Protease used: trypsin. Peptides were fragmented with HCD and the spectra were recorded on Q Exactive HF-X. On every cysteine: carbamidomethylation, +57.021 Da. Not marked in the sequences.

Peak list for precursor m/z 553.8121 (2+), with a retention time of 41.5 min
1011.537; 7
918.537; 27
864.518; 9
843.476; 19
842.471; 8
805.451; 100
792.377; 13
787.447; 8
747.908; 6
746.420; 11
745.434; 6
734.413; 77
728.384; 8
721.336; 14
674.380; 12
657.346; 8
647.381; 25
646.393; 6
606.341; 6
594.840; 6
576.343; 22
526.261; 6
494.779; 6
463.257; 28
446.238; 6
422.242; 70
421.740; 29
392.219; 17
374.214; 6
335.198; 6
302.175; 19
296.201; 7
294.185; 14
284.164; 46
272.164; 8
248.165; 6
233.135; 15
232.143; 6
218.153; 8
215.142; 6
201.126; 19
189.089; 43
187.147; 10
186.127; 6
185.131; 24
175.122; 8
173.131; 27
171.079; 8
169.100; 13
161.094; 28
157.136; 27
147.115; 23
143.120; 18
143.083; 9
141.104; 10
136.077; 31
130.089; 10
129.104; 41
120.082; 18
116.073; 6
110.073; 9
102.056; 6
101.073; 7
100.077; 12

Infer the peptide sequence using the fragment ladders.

The precursor m/z of 553.8121 at charge 2+ translates to a neutral mass of 1105.610 Da.

y series read C-terminus first; origin at water plus a proton (19.018):
y1 147.115: +128.097 = K
y2 248.165: +101.050 = T
y3 335.198: +87.033 = S
y4 392.219: +57.021 = G
y5 463.257: +71.038 = A
y6 576.343: +113.086 = L/I
y7 647.381: +71.038 = A
y8 734.413: +87.032 = S
y9 805.451: +71.038 = A
y10 918.537: +113.086 = L/I
Last y ion to whole peptide (MH+): 188.08 = possibly G + M, or S + T

Here is the b series, read from the N-terminus and starting from a proton (1.007):
b2 189.089: +188.082 = possibly G + M, or S + T
b3 302.175: +113.086 = L/I

That gives [188.082]LASALAGSTK; these steps do not settle the rest. L = Leu or Ile.

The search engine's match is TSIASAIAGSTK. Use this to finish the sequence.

188.082: TS, 188.080 by calculation
Total: 1105.598 Da calculated, 1105.610 Da from the precursor.

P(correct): 99%
Peak assignments:
  147.12 y1 +K
  248.17 y2 +T
  335.20 y3 +S
  392.22 y4 +G
  463.26 y5 +A
  576.34 y6 +I
  647.38 y7 +A
  734.41 y8 +S
  805.45 y9 +A
  918.54 y10 +I
  189.09 b2 +TS
  302.18 b3 +I
  129.10 y1-18
  130.09 y1-17
  787.45 y9-18
  494.78 y11-17^2
  171.08 b2-18
  284.16 b3-18
  161.09 a2
  157.14 internal-IA-28
  173.13 internal-SI-28
  185.13 internal-IA
  201.13 internal-SI
  272.16 internal-SIA